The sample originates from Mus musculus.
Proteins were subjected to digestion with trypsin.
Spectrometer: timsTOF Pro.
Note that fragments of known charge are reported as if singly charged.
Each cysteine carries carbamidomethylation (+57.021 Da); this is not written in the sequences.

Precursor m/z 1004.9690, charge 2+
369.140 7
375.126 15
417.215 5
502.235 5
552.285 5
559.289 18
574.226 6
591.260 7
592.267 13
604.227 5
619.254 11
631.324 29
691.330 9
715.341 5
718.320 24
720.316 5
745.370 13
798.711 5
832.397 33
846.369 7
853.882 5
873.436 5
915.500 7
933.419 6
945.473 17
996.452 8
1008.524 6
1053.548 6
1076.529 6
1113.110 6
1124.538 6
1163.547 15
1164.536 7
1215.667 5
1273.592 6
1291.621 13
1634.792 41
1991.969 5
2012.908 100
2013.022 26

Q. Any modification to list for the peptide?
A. No, none.

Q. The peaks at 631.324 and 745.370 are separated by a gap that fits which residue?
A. Delta = 114.046; match: asparagine (N) (residue mass 114.043).

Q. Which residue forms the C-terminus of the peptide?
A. Arginine (R).

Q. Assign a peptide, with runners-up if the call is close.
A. MENPFVQSMLSNPDLMR
Confidence: very high, 99%

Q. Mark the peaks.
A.
375.13  b3
559.29  internal PFVQS
591.26  a5
619.25  b5
631.32  y5
718.32  b6
745.37  y6
832.40  y7
846.37  b7
933.42  b8
945.47  y8
996.45  prec-NH3²⁺
1076.53  y9
1163.55  y10
1273.59  y11-H2O
1291.62  y11
1634.79  y14

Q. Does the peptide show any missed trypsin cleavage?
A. Missed cleavages: none.

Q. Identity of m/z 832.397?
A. What appears at m/z 832.397 is y7, namely the last 7 residues (SNPDLMR), charge 1+.

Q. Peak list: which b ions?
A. b3, b5, b6, b7 and b8.

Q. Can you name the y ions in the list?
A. y5, y6, y7, y8, y9, y10, y11 and y14.